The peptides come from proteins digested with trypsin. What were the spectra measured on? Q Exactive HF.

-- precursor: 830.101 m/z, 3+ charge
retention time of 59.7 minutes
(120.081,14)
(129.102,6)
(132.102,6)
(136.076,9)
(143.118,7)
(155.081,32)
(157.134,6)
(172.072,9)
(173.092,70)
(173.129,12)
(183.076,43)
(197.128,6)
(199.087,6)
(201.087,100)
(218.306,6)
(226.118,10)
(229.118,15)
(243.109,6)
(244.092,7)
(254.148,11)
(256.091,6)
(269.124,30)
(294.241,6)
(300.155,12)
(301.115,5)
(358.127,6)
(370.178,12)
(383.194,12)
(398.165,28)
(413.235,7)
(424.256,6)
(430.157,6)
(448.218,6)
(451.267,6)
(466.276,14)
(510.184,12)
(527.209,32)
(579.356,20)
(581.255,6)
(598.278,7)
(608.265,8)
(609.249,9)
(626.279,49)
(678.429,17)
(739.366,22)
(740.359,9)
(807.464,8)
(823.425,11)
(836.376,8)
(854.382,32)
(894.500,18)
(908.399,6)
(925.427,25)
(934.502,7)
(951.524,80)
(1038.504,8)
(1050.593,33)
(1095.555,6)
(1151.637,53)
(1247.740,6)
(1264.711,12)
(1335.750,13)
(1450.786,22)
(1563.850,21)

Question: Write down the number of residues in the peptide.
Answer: 23 residues long.

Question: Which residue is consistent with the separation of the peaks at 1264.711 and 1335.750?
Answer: The gap is 71.039, which matches alanine (A), residue mass 71.037.

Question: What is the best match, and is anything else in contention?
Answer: EAVPGNEEVIDAITVGSEVLYRK
How sure: near certain

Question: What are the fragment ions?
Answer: 466.276 = y3 | 579.356 = y4 | 678.429 = y5 | 807.464 = y6 | 894.500 = y7 | 951.524 = y8 | 1050.593 = y9 | 1151.637 = y10 | 1264.711 = y11 | 1335.750 = y12 | 1450.786 = y13 | 1563.850 = y14 | 201.087 = b2 | 300.155 = b3 | 925.427 = b9 | 1038.504 = b10 | 129.102 = y1-H2O | 934.502 = y8-NH3 | 183.076 = b2-H2O | 908.399 = b9-NH3 | 173.092 = a2 | 155.081 = int(PG) | 172.072 = int(GN) | 197.128 = int(VP) | 229.118 = int(EV) | 244.092 = int(NE) | 254.148 = int(VPG) | 269.124 = int(PGN) | 301.115 = int(GNE) | 398.165 = int(PGNE) | 413.235 = int(IDAI) | 430.157 = int(GNEE) | 527.209 = int(PGNEE) | 626.279 = int(PGNEEV) | 136.076 = imm Y

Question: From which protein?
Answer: glucan 1,3-beta-glucosidase (AFUA_1G11460, Q4WSV9, Aspergillus fumigatus), residues 103 to 125.

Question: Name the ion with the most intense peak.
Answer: The signal at m/z 201.087 corresponds to b2, namely the first 2 residues (EA), charge 1+.